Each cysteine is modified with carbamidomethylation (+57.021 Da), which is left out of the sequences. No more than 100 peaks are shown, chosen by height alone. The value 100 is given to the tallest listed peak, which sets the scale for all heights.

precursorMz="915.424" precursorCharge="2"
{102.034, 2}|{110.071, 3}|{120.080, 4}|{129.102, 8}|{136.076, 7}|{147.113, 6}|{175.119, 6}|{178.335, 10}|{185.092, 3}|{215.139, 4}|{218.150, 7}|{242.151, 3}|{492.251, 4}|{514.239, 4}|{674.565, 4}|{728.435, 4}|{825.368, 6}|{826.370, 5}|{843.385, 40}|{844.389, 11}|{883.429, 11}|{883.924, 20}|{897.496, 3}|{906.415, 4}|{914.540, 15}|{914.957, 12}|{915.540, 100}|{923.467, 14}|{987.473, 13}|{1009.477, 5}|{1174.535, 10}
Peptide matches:
#1 EEIREADPSFM(+15.99)QYAK (90%)
Mods: oxidation on M11
Monoisotopic mass: 1828.8302 Da
Bond coverage: 5 of 14
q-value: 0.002
Organism: Vibrio cholerae
Observed mass: 1828.833 Da
Order not fixed by the main ion series: E1-D7, P8-S9, M11-Y13
Interpreted peaks:
147.113,y1
218.150,y2
987.473,y8
843.385,b7
514.239,b9^2
1174.535,b10
129.102,y1-H2O
492.251,y4-NH3
923.467,y8-CH4SO
825.368,b7-H2O
883.429,prec-CH4SO^2
906.415,prec-H2O^2
185.092,int(PS)
120.080,immonium F
136.076,immonium Y
826.370,b7-H2O iso1
844.389,b7 iso1
883.924,prec-CH4SO^2 iso1

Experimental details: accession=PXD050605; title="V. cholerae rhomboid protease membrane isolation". organism=Vibrio cholerae O1 biovar El Tor str. N16961. Recorded for this sample: strain: N16961; material: membrane fraction; fraction: gel band 10. Proteolysis was carried out with trypsin. Instrument | Orbitrap Fusion Lumos.